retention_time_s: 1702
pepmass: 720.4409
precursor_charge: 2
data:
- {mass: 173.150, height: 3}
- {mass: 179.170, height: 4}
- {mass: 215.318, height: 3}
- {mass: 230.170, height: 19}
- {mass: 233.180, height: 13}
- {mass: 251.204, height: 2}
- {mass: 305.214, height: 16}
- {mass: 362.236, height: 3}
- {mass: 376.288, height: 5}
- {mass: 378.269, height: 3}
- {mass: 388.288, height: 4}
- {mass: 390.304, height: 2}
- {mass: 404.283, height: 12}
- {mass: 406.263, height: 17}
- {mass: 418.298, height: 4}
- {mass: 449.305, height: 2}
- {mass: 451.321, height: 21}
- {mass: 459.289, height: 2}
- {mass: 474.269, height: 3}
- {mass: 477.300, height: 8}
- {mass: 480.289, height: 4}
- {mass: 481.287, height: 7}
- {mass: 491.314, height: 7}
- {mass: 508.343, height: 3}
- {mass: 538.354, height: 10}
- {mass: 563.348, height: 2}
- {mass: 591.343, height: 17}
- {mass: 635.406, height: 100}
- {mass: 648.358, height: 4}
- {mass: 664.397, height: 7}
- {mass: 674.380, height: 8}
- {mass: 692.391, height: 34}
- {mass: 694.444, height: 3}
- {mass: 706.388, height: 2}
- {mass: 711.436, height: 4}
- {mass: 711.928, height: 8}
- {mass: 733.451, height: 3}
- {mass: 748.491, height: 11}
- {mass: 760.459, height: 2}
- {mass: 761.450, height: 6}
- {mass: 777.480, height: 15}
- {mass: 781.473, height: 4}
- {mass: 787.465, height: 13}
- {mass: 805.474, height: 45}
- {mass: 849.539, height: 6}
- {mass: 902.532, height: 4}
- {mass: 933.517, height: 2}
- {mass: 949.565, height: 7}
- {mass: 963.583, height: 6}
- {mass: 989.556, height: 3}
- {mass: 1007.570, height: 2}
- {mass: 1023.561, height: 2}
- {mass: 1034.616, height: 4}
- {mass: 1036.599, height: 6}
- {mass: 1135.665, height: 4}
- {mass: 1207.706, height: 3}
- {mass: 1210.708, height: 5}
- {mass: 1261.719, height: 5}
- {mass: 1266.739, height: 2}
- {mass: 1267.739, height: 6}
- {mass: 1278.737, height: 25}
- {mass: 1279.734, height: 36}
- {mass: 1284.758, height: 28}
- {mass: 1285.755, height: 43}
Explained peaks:
- y1, 451.321
- y2, 538.354
- y3, 635.406
- y4, 748.491
- y5, 849.539
- y6, 963.583
- y7, 1034.616
- b1, 406.263
- b2, 477.300
- b3, 591.343
- b4, 692.391
- b5, 805.474
- b6, 902.532
- b7, 989.556
- b2-H2O, 459.289
- b4-H2O, 674.380
- b5-H2O, 787.465
- a1, 378.269
- a2, 449.305
- a3, 563.348
- a4, 664.397
- a5, 777.480
- parent-H2O^2, 711.436
- parent-NH3^2, 711.928
- intact tag, 305.214
Candidates, best first:
  (+304.21)-TANTLPSK(+304.21): confident
PTMs: a TMTpro tag on the N-terminus and a TMTpro tag on K8; Chemical formula: C51[13C]14H112N12[15N]4O19; Monoisotopic mass: 1438.8641 Da; Bond coverage: 7 of 7; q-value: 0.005

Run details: Sample: Homo sapiens. Recorded for this sample: material: cells; health: childhood B cell precursor acute lymphoblastic leukemia; extract: soluble protein after heat treatment; fraction: 57. Enzyme used for proteolysis: trypsin. Measured on Q Exactive HF (HCD).